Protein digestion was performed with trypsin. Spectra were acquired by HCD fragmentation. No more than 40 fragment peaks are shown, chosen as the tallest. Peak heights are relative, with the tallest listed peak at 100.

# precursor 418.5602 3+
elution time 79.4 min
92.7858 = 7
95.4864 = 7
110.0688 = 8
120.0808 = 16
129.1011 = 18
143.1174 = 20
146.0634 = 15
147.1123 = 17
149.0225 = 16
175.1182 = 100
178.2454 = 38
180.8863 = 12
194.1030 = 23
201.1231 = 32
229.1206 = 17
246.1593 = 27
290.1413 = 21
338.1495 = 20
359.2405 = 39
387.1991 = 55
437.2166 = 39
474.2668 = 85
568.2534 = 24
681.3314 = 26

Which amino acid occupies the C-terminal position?
Arginine (R)

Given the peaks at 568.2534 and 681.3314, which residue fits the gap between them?
Here the gap is 113.0780, a match for leucine or isoleucine (L/I) with its residue mass of 113.0841.

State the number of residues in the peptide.
Residues: 11.

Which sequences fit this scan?
1. AEHVMLVDLAR	99%

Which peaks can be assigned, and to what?
110.0688: immonium H | 175.1182: y1 | 229.1206: y4-NH3(2+) | 246.1593: y2 | 338.1495: b3 | 359.2405: y3 | 437.2166: b4 | 474.2668: y4 | 568.2534: b5 | 681.3314: b6

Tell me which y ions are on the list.
y1, y2, y3 and y4.

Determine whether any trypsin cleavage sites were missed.
No missed sites.

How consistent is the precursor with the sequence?
Theoretical m/z = 418.5605, thus error = -0.8 ppm.